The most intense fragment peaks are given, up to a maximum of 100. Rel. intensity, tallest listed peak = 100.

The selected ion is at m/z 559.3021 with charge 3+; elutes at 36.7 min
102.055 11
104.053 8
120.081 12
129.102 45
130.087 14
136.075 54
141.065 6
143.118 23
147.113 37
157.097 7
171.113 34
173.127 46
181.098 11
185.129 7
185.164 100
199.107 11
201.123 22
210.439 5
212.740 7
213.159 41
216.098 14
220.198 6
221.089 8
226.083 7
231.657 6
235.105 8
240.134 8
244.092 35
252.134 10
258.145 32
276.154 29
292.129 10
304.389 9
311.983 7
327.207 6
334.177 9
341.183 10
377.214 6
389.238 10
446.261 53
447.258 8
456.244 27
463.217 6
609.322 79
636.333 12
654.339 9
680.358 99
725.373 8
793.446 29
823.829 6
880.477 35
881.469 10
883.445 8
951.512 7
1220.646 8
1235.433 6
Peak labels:
  147.113 y1 +K
  276.154 y2 +E
  389.238 y3 +L
  446.261 y4 +G
  609.322 y5 +Y
  680.358 y6 +A
  793.446 y7 +L
  880.477 y8 +S
  951.512 y9 +A
  1220.646 y12 +PTA
  213.159 b2 +IV
  327.207 b3 +N
  456.244 b4 +E
  654.339 b6 +PT
  725.373 b7 +A
  883.445 b9 +AS
  129.102 y1-H2O
  130.087 y1-NH3
  258.145 y2-H2O
  636.333 b6-H2O
  185.164 a2
  143.118 int(GL-CO)
  171.113 int(GL)
  173.127 int(SL-CO)
  181.098 int(PT-H2O)
  185.129 int(LA)
  199.107 int(PT)
  201.123 int(SL)
  216.098 int(NE-CO)
  226.083 int(NE-H2O)
  235.105 int(AY)
  244.092 int(NE)
  292.129 int(AYG)
  334.177 int(YGL)
  341.183 int(PTAA)
  463.217 int(YGLE)
  102.055 immonium E
  136.075 immonium Y
Plausible peptides:
1. IVNEPTAASLAYGLEK, near certain, 99%
Monoisotopic mass: 1674.8829 Da; Intensity explained: 88%

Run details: The sample analysed here came from Prorocentrum donghaiense. Experimental condition: material: cells (field phytoplankton); setting: coastal sea, dinoflagellate bloom area; extract: tryptic peptides, high-pH reversed-phase fraction. Digested with trypsin. Precursors were fragmented using HCD; instrument: Q Exactive HF.